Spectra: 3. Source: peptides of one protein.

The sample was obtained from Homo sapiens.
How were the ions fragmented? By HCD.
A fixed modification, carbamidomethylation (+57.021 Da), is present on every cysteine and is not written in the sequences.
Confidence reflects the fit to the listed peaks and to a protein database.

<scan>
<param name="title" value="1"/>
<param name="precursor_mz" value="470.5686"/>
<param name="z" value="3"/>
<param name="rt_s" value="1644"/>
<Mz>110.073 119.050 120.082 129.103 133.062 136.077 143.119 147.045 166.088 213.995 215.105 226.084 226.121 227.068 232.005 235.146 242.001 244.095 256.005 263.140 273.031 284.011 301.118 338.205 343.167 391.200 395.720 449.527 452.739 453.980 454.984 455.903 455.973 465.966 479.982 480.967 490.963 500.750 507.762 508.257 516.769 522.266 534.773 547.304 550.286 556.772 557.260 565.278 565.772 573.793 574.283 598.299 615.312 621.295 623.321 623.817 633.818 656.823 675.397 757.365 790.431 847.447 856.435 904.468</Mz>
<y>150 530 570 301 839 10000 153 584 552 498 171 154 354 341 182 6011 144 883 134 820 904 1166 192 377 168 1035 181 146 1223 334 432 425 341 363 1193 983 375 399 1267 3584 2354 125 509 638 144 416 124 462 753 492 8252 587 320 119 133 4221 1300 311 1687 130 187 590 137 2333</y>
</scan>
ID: YVDQGGN[Deamidated]KRPGAF
P(correct): 99%
Not ruled out: n/a
Ions assigned:
m/z 120.082: immonium F
m/z 136.077: immonium Y
m/z 166.088: y1
m/z 215.105: internal-VD
m/z 226.121: internal-PGA
m/z 235.146: a2
m/z 244.095: internal-DQ
m/z 263.140: b2
m/z 301.118: internal-DQG
m/z 338.205: y6^2
m/z 391.200: y4
m/z 395.720: y7^2
m/z 452.739: y9^2
m/z 508.257: y10-17^2
m/z 516.769: y10^2
m/z 547.304: y5
m/z 565.278: y11-18^2
m/z 565.772: y11-17^2
m/z 574.283: y11^2
m/z 615.312: y12-17^2
m/z 623.817: y12^2
m/z 675.397: y6
m/z 790.431: y7
m/z 847.447: y8
m/z 904.468: y9

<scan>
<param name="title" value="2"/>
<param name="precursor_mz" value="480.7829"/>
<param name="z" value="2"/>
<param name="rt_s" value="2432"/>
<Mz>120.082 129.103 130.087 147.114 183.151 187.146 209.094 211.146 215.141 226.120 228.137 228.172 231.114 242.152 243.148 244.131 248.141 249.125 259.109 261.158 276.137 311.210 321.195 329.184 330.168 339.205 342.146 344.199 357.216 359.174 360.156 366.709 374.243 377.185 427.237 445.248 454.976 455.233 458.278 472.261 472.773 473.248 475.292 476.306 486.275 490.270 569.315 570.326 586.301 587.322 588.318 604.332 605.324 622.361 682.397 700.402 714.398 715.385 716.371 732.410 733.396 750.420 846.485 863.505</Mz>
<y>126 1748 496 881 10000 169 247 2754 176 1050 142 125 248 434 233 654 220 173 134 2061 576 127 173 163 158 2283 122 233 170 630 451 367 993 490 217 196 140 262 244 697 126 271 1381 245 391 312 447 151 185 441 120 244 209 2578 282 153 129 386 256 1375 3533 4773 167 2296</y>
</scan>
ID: PIQFTLNK
P(correct): 99%
Not ruled out: n/a
Ions assigned:
m/z 120.082: immonium F
m/z 129.103: y1-18
m/z 130.087: y1-17
m/z 147.114: y1
m/z 183.151: a2
m/z 187.146: internal-TL-28
m/z 211.146: b2
m/z 215.141: internal-TL
m/z 228.137: internal-LN
m/z 231.114: internal-FT-18
m/z 242.152: internal-IQ
m/z 243.148: y2-18
m/z 244.131: y2-17
m/z 248.141: internal-QF-28
m/z 249.125: internal-FT
m/z 261.158: y2
m/z 276.137: internal-QF
m/z 311.210: a3
m/z 321.195: b3-18
m/z 329.184: internal-TLN
m/z 339.205: b3
m/z 357.216: y3-17
m/z 359.174: internal-QFT-18
m/z 366.709: y6-18^2
m/z 374.243: y3
m/z 377.185: internal-QFT
m/z 458.278: a4
m/z 475.292: y4
m/z 486.275: b4
m/z 490.270: internal-IQFT
m/z 569.315: b5-18
m/z 587.322: b5
m/z 622.361: y5
m/z 682.397: b6-18
m/z 700.402: b6
m/z 732.410: y6-18
m/z 733.396: y6-17
m/z 750.420: y6
m/z 846.485: y7-17
m/z 863.505: y7

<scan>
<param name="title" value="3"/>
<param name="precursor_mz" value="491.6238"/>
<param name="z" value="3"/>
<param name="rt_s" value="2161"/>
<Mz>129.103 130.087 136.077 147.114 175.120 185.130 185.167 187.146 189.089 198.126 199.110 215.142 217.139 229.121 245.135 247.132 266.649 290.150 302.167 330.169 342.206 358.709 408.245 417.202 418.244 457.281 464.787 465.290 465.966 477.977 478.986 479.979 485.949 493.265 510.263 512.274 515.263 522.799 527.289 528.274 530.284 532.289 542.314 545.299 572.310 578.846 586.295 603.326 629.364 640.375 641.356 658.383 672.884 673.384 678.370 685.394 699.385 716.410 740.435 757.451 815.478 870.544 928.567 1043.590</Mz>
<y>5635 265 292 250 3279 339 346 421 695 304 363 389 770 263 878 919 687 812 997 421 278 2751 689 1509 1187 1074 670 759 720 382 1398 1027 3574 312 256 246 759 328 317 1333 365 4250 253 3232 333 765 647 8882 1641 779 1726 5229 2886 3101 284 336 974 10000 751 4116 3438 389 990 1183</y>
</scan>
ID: KSTLDIVLANKDR
P(correct): 99%
Not ruled out: n/a
Ions assigned:
m/z 175.120: y1
m/z 185.130: internal-LA
m/z 187.146: internal-TL-28
m/z 189.089: internal-ST
m/z 198.126: b2-18
m/z 199.110: b2-17
m/z 215.142: internal-TL
m/z 229.121: internal-LD
m/z 266.649: y4^2
m/z 290.150: y2
m/z 302.167: y5^2
m/z 330.169: internal-TLD
m/z 342.206: internal-LDI
m/z 358.709: y6^2
m/z 408.245: y7^2
m/z 417.202: internal-STLD
m/z 418.244: y3
m/z 464.787: y8^2
m/z 465.290: y8^2 M+1
m/z 485.949: precursor-17^3
m/z 515.263: y4-17
m/z 527.289: b5-18
m/z 528.274: b5-17
m/z 532.289: y4
m/z 545.299: b5
m/z 578.846: y10^2
m/z 586.295: y5-17
m/z 603.326: y5
m/z 629.364: y11^2
m/z 640.375: b6-18
m/z 641.356: b6-17
m/z 658.383: b6
m/z 672.884: y12^2
m/z 673.384: y12^2 M+1
m/z 699.385: y6-17
m/z 716.410: y6
m/z 757.451: b7
m/z 815.478: y7
m/z 870.544: b8
m/z 928.567: y8
m/z 1043.590: y9

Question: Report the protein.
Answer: Ribonucleoside-diphosphate reductase large subunit (RRM1, P23921).

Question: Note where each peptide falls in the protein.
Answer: KSTLDIVLANKDR (118-130), YVDQGGNKRPGAF (285-297), PIQFTLNK (747-754).

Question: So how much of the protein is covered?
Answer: Of 792 residues, they cover 34 (4%).